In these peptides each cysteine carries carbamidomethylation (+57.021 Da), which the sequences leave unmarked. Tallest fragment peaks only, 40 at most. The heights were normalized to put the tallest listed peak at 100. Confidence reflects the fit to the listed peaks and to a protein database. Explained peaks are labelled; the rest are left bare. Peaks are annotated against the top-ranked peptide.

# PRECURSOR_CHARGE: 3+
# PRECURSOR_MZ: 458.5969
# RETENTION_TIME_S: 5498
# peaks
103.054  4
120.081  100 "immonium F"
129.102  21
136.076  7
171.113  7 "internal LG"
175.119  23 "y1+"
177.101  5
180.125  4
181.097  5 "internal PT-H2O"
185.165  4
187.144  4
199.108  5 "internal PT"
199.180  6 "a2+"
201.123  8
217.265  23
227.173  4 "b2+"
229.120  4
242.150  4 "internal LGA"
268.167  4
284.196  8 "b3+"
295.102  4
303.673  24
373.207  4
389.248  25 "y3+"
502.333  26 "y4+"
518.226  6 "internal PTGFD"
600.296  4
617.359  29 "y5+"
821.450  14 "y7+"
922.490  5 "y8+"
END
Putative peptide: LLGAPTGFDITIR
Conf.: near certain
Alternatives: -
Mods: none | Formula: C63H104N16O18 | Share of listed intensity explained: 69% | Bond coverage: 8 of 12 | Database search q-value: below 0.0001 | Species: Streptococcus mutans | Order not fixed by the main ion series: A4-P5, G7-F8, T11-I12

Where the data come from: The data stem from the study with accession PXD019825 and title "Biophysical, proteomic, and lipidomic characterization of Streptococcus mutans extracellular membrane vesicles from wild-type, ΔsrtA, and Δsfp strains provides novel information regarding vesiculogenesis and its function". Sample from Streptococcus mutans serotype C. Experimental condition: material: cytoplasmic membrane; medium: Terleckyj defined medium; genotype: wild type. Proteolysis: trypsin. Instrument used: Q Exactive HF.